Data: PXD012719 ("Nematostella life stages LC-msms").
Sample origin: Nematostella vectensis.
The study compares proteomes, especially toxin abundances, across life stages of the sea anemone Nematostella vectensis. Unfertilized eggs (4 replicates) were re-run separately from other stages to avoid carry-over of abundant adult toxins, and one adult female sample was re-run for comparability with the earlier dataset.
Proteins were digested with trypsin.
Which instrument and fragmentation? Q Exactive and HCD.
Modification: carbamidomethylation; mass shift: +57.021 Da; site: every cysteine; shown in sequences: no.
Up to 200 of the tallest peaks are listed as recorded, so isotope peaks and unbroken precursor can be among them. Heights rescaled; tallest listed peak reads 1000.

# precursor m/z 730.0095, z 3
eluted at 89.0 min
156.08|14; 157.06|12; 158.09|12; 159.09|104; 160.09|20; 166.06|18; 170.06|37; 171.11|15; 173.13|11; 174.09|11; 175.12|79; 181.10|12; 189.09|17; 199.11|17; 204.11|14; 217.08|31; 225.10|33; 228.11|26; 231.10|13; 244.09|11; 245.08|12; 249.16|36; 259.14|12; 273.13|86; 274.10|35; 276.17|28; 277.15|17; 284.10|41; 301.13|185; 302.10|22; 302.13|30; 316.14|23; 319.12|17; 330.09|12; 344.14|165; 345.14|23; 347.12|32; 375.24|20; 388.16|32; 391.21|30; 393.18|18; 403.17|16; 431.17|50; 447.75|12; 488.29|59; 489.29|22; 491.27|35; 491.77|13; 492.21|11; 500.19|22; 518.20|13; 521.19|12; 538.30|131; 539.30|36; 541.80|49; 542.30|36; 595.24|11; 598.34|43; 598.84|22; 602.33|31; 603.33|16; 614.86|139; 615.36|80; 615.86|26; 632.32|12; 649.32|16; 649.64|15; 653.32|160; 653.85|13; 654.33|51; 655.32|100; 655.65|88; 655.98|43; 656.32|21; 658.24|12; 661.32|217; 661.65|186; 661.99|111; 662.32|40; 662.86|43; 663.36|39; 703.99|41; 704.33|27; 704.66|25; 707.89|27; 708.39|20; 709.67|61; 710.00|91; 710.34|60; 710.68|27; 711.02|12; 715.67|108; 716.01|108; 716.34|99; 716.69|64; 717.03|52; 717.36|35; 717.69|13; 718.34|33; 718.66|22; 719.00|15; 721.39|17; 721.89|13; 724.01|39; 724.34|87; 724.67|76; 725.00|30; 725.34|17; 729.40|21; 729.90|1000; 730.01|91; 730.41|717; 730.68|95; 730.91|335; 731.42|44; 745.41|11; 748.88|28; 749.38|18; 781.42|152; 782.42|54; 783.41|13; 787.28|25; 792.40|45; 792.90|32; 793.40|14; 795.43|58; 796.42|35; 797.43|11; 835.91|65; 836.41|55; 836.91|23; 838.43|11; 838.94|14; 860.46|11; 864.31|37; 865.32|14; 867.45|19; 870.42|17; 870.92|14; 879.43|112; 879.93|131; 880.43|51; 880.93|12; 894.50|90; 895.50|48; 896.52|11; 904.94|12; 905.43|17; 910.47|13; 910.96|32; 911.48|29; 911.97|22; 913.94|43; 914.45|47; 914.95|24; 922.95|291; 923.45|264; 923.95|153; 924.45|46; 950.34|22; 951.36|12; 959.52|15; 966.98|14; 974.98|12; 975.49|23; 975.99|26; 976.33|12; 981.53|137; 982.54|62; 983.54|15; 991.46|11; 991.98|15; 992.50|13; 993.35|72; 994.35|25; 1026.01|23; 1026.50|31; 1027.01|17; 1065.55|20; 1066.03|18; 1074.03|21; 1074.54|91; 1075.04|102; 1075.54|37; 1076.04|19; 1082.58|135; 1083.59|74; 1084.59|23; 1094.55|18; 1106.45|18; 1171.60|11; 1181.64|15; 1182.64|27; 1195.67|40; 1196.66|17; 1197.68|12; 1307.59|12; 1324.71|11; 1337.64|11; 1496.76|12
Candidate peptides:
1) [+43.0058]-YHSSSSGDELTSLKDYVTR - 80%
Observed mass: 2187.007 Da
Fragment assignments: y1-NH3 at 158.09; y1 at 175.12; TS internal at 189.09; DE-CO internal at 217.08; HS internal at 225.10; DE internal at 245.08; y2-NH3 at 259.14; y2 at 276.17; GDE internal at 302.10; a2 at 316.14; SSSG internal at 319.12; b2 at 344.14; b2 isotope at 345.14; SSGD internal at 347.12; y3 at 375.24; y6^2 at 391.21; a3 at 403.17; b3 at 431.17; y7^2 at 447.75; y8^2 at 491.27; y8^2 isotope at 491.77; b4-H2O at 500.19; b4 at 518.20; y4 at 538.30; y4 isotope at 539.30; y9^2 at 541.80; y9^2 isotope at 542.30; b11-H2O^2 at 595.24; y10^2 at 598.34; y10^2 isotope at 598.84; y5 at 653.32; y11-H2O^2 at 653.85; y5 isotope at 654.33; y18^3 at 661.32; y18^3 isotope at 661.65; y18^3 2nd isotope at 661.99; y18^3 3rd isotope at 662.32; y11^2 at 662.86; y11^2 isotope at 663.36; p-H2O^3 at 724.01; p-NH3^3 at 724.34; p-NH3^3 isotope at 724.67; p^3 at 730.01; y13^2 at 748.88; y13^2 isotope at 749.38; y6 at 781.42; y6 isotope at 782.42; y14^2 at 792.40; y14^2 isotope at 792.90; y14^2 2nd isotope at 793.40; y15^2 at 835.91; y15^2 isotope at 836.41; y15^2 2nd isotope at 836.91; b8 at 864.31; b8 isotope at 865.32; y16^2 at 879.43; y16^2 isotope at 879.93; y16^2 2nd isotope at 880.43; y16^2 3rd isotope at 880.93; y7 at 894.50; y7 isotope at 895.50; y17-H2O^2 at 913.94; y17-H2O^2 isotope at 914.45; y17-H2O^2 2nd isotope at 914.95; y17^2 at 922.95; y17^2 isotope at 923.45; y17^2 2nd isotope at 923.95; y17^2 3rd isotope at 924.45; y8 at 981.53; y8 isotope at 982.54; y8 2nd isotope at 983.54; b9 at 993.35; b9 isotope at 994.35; y9-NH3 at 1065.55; y9 at 1082.58; y9 isotope at 1083.59; y9 2nd isotope at 1084.59; b10 at 1106.45; y10 at 1195.67; y11 at 1324.71; y13 at 1496.76